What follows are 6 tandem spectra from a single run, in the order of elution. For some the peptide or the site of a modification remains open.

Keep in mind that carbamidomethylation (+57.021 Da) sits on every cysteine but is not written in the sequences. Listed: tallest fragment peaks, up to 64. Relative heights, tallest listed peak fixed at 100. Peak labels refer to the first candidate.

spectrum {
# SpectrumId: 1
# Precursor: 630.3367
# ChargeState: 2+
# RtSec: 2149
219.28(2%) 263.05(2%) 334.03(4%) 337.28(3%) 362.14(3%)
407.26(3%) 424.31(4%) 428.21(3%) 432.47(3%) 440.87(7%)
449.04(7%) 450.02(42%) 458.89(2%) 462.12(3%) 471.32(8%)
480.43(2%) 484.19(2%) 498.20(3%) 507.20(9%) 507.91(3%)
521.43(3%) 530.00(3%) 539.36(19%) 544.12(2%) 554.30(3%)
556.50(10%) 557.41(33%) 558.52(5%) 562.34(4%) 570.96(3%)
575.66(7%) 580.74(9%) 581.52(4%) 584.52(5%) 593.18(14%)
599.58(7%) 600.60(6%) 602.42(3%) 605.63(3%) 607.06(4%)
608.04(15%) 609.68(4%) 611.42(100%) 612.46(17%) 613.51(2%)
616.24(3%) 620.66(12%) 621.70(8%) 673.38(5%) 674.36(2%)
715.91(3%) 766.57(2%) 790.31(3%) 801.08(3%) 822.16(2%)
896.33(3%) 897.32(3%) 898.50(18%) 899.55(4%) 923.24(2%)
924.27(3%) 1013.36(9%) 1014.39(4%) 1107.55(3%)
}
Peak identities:
219.28  a2
334.03  a3
362.14  b3
450.02  y8^2
471.32  y4
507.20  y9^2
580.74  y10^2
673.38  y6
898.50  y8
899.55  y8 M+1
1013.36  y9
1014.39  y9 M+1
1107.55  b10
Ranked matches:
- VFDPQSDK[+6.0201]PSK[+6.0201], 99%
PTMs: a heavy SILAC label on K8 and a heavy SILAC label on K11 | Share of listed intensity explained: 24% | Bonds covered: 6 of 10 | Species: Mus musculus | Observed mass: 1258.659 Da

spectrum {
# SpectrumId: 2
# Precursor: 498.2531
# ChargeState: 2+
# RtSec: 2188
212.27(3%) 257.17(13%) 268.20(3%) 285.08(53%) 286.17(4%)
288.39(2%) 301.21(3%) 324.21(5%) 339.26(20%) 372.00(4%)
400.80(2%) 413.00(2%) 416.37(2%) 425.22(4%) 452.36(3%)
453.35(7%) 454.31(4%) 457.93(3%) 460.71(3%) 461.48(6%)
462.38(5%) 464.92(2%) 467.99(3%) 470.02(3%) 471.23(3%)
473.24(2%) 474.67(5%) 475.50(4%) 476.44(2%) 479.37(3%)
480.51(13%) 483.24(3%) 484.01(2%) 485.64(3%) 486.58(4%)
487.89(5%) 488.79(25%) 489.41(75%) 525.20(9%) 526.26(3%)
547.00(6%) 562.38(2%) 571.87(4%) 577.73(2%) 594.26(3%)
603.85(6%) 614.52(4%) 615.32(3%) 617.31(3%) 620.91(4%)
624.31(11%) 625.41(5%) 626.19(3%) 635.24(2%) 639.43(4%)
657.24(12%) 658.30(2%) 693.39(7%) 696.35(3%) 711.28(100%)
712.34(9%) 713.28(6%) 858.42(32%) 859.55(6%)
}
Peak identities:
257.17  a2
268.20  y2
285.08  b2
339.26  y3
471.23  b4
489.41  precursor-H2O^2
525.20  y5
526.26  y5 M+1
624.31  y6
625.41  y6 M+1
657.24  b6
658.30  b6 M+1
693.39  y7-H2O
711.28  y7
712.34  y7 M+1
858.42  y8
859.55  y8 M+1
Ranked matches:
- HFSVADASR[+6.0201], 99%
PTMs: a heavy SILAC label on R9 | Share of listed intensity explained: 65% | Bonds covered: 6 of 8 | Observed mass: 994.492 Da

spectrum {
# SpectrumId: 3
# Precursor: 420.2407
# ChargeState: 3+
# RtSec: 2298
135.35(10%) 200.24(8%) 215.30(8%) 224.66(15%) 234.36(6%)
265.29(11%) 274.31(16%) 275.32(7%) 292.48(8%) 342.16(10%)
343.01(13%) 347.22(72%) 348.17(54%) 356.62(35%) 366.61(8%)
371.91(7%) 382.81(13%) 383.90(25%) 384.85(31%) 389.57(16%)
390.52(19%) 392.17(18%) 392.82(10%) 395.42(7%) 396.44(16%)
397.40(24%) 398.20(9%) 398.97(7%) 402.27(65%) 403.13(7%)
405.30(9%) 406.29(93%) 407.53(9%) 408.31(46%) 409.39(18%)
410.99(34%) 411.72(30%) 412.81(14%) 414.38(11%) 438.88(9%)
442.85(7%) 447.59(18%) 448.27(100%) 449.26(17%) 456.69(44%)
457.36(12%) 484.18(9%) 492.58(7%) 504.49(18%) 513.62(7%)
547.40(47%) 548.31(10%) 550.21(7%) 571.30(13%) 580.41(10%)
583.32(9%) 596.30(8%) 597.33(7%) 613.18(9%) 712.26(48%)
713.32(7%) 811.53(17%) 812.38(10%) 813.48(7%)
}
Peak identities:
224.66  y4^2
234.36  b2
274.31  y5^2
292.48  b5^2
347.22  y3
356.62  b6^2
397.40  b7-H2O^2
402.27  b4-H2O
406.29  b7^2
414.38  precursor-H2O^3
448.27  y4
449.26  y4 M+1
456.69  b8^2
513.62  y9^2
547.40  y5
548.31  y5 M+1
580.41  y10^2
583.32  b5
712.26  b6
713.32  b6 M+1
811.53  b7
812.38  b7 M+1
Ranked matches:
- VK[+6.0201]GEYEVTPPK[+6.0201], 99%
PTMs: a heavy SILAC label on K2 and a heavy SILAC label on K11 | Share of listed intensity explained: 53% | Bonds covered: 6 of 10 | Species: Mus musculus | Observed mass: 1257.700 Da

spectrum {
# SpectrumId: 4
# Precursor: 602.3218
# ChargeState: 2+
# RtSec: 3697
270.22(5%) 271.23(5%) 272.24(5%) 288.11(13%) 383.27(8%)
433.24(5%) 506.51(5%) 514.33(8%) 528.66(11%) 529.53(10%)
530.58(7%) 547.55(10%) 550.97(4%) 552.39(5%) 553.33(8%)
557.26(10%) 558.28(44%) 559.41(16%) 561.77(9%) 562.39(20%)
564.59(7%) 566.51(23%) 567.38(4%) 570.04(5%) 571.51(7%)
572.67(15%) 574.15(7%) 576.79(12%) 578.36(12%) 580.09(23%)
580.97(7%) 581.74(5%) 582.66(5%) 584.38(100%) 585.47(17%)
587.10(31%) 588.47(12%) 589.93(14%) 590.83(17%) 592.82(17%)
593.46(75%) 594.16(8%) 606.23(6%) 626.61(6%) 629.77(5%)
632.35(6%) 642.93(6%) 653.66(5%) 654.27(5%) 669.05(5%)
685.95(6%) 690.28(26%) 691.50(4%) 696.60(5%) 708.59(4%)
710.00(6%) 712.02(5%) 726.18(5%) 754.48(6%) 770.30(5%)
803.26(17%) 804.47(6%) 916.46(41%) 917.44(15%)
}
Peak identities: no assignments
Ranked matches: no reliable match
Observed mass: 1202.629 Da

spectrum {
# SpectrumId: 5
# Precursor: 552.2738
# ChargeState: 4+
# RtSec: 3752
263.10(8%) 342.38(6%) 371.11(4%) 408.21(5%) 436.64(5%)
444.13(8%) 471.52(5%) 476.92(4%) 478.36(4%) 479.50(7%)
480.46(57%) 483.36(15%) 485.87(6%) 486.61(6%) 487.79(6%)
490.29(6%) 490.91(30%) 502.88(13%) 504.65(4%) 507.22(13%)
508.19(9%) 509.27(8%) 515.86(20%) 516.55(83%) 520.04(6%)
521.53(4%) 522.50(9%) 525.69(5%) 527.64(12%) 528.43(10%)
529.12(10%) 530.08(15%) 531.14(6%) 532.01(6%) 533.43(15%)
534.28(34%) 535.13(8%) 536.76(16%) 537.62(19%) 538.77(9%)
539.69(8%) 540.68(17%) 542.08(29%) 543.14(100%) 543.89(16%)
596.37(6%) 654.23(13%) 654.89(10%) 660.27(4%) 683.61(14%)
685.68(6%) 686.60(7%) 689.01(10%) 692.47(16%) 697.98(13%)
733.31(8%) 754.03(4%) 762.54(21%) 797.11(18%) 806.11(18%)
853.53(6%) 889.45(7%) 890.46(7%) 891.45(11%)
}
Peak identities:
483.36  y4
485.87  y9^2
596.37  y5
654.23  b11^2 or y17-H2O^3
683.61  y6
689.01  b12-H2O^2
692.47  y18^3
697.98  b12^2
762.54  b13^2
797.11  b14-H2O^2
806.11  b14^2
Ranked matches:
- MPHVQYIHTEASESLCGLK[+6.0201], 98%
PTMs: a heavy SILAC label on K19 | Share of listed intensity explained: 17% | Bonds covered: 6 of 18 | Species: Mus musculus | Observed mass: 2205.066 Da

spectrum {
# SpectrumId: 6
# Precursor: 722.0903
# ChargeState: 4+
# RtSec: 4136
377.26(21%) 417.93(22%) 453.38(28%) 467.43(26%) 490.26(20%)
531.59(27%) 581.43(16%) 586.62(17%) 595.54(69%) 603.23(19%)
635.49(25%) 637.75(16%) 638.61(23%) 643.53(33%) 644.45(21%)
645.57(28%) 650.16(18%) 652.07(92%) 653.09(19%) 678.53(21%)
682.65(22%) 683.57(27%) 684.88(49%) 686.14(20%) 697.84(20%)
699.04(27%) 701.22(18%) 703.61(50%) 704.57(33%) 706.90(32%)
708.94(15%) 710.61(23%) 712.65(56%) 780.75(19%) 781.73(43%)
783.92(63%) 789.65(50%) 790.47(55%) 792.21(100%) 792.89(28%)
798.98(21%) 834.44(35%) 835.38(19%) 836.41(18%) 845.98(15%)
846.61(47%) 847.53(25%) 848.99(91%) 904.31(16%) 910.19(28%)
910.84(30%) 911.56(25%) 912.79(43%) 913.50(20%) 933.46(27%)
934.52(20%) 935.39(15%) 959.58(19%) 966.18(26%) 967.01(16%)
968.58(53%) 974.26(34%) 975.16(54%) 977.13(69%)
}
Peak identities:
417.93  b8^2
467.43  b9^2
531.59  b10^2
595.54  b11^2
635.49  y10^2
652.07  b12^2
684.88  y17^3 or y11^2
792.21  y13^2
834.44  b8
835.38  b8 M+1
848.99  y14^2
912.79  y15^2
933.46  b9
934.52  b9 M+1
977.13  y16^2
Ranked matches:
- IHQIGPGMVQQIQSVCMECQGHGER[+6.0201], 90%
PTMs: a heavy SILAC label on R25 | Share of listed intensity explained: 34% | Bonds covered: 6 of 24 | Species: Mus musculus | Observed mass: 2884.332 Da

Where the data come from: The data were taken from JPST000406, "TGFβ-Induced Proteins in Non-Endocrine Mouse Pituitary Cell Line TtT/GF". This one is from Mus musculus. The study asks which proteins are induced by TGFβ in the mouse pituitary cell line TtT/GF, which has folliculostellate and pericyte-like properties. SILAC was used: vehicle-treated cells in light medium were mixed with heavy-labelled cells treated with TGFβ or with the TGFβ receptor I inhibitor SB431542, in three experiments, with fractionated samples measured twice. TtT/GF cells SILAC-labelled (light Arg/Lys vs 13C6 Arg/Lys); vehicle (light) mixed with TGFβ or SB431542 (heavy) samples; proteins fractionated into about 24 fractions; LC-MS/MS on LTQ Orbitrap. Sample conditions: strain: TtT/GF; material: cultured cells; silac mix: vehicle (light) and TGFβ (heavy); fraction: fraction 12. Proteins were subjected to digestion with trypsin. Measured on LTQ Orbitrap. Fragments were measured at unit resolution, so match them within 0.5 m/z.